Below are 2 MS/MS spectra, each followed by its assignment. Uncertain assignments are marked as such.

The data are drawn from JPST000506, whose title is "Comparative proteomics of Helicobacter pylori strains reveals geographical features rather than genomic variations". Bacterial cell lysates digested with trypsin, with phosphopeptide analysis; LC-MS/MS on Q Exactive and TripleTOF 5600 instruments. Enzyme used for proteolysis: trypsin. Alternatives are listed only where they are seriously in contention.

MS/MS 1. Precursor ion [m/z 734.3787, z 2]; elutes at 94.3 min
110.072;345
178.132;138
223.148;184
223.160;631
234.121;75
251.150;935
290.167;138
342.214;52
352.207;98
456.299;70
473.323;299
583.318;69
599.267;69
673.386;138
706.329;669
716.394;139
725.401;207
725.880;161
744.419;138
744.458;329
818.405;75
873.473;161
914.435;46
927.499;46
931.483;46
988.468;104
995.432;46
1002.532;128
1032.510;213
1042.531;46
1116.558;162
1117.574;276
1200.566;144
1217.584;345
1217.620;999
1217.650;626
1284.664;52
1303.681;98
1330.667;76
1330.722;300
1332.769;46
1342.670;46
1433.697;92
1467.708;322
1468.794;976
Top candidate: unidentified

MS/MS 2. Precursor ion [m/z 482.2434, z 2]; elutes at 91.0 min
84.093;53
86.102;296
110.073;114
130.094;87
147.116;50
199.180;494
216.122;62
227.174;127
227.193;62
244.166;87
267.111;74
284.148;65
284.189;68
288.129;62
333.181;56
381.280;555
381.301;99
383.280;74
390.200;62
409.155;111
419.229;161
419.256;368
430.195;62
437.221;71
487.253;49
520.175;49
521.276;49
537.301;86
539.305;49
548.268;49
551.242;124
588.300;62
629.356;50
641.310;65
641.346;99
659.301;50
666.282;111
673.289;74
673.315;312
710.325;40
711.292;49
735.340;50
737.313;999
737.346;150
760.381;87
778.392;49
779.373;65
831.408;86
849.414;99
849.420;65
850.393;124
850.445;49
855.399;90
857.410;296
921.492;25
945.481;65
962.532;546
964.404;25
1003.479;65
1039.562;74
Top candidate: LIADAM[Oxidation]E[Carbamidomethyl]K
Probability correct: 0.70
Peak labels: 147.116 = y1; 199.180 = a2; 227.174 = b2; 333.181 = y2; 487.253 = y4-CH4SO; 551.242 = y4; 666.282 = y5; 673.315 = y6-CH4SO; 737.313 = y6; 850.393 = y7